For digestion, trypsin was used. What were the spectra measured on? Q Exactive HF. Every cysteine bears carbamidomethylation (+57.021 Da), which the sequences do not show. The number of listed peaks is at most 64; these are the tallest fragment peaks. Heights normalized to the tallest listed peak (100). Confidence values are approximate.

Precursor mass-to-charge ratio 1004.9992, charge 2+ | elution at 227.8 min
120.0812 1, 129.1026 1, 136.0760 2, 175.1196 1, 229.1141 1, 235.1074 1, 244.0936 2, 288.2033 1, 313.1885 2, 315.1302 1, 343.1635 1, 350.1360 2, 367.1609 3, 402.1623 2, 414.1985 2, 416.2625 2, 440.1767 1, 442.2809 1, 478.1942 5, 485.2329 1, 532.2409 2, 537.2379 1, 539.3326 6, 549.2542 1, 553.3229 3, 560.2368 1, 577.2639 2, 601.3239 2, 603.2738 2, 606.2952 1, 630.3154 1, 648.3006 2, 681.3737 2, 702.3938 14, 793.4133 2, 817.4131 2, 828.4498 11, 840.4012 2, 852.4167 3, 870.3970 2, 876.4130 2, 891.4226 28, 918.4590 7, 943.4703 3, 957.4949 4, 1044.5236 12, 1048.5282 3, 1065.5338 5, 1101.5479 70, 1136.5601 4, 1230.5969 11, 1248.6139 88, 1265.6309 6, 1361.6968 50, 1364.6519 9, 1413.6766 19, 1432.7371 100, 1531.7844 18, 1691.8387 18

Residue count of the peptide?
Number of residues: 18.

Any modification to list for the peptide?
No modifications to list.

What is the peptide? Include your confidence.
YADQVALFGSEFQHALGR
Certainty: confident

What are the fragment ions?
* 1432.7371 = y13
* 1248.6139 = y11
* 1101.5479 = y10
* 1361.6968 = y12
* 891.4226 = b8-17
* 1044.5236 = y9
* 828.4498 = y7
* 1230.5969 = y11-18
* 478.1942 = b4
* 957.4949 = y8
* 553.3229 = y5
* 648.3006 = b6
* 350.1360 = b3
* 244.0936 = int(DQ)
* 577.2639 = b5
* 414.1985 = int(ADQV)
* 136.0760 = imm(Y)
* 416.2625 = y4
* 315.1302 = int(ADQ)
* 235.1074 = b2
* 175.1196 = y1
* 120.0812 = imm(F)
* 560.2368 = b5-17
* 343.1635 = int(DQV)

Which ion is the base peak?
The identity of the m/z 1432.7371 peak is y13: the last 13 residues (ALFGSEFQHALGR), charge 1+.